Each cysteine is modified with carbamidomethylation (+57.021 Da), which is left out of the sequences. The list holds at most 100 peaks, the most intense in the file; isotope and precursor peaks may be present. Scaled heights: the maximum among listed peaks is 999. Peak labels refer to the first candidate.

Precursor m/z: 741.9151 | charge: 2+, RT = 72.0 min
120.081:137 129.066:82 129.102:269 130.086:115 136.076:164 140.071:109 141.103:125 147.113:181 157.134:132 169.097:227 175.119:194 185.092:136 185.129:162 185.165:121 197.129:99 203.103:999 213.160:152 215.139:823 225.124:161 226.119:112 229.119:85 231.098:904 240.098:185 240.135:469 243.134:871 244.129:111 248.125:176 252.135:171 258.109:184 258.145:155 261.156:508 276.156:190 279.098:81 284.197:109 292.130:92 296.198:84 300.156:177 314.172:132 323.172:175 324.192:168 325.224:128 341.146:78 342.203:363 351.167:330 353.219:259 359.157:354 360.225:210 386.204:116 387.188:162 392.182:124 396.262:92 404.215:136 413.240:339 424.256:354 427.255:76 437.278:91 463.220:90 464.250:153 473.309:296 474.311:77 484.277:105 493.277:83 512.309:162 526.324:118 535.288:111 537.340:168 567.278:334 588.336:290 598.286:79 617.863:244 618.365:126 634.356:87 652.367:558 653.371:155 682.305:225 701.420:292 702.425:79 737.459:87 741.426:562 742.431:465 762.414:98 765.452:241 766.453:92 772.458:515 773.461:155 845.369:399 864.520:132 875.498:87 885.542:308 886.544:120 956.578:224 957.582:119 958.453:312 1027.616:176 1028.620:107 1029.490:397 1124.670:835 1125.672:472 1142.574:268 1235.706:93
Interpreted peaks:
147.113 y1
261.156 y2
360.225 y3
473.309 y4
588.336 y5
701.420 y6
772.458 y7
885.542 y8
956.578 y9
1027.616 y10
1124.670 y11
231.098 b2
359.157 b3
598.286 b6
129.102 y1-H2O
130.086 y1-NH3
244.129 y2-NH3
1235.706 y12-NH3
617.863 y12-H2O²⁺
341.146 b3-H2O
203.103 a2
240.135 int. PAA
300.156 int. ALD
342.203 int. LDL
353.219 int. PAAL
413.240 int. LALD
424.256 int. PAALA
537.340 int. PAALAL
474.311 y4 M+1
618.365 y12-H2O²⁺ M+1
702.425 y6 M+1
773.461 y7 M+1
886.544 y8 M+1
957.582 y9 M+1
1028.620 y10 M+1
1125.672 y11 M+1
Assignment: TEQPAALALDLVNK
Certainty: confident
Other candidates: none in contention
Elemental formula: C65H111N17O22; Calculated monoisotopic mass: 1481.8090 Da; Mass error: +4.5 ppm; Bonds covered: 12 of 13; Source protein: Low-density lipoprotein receptor-related protein 1B (LRP1B, Q9NZR2); Residues: 369-382; Residues the ladder does not order: T1-E2

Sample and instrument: Sample organism: Homo sapiens. The sample: clinical group: histologically normal; time: adult; material: frontal cortex; extract: basic reversed-phase peptide fractionation; method: basic reversed-phase fractionation, LTQ Orbitrap Elite; fraction: 11. The peptides come from proteins digested with trypsin. Fragmentation type: HCD.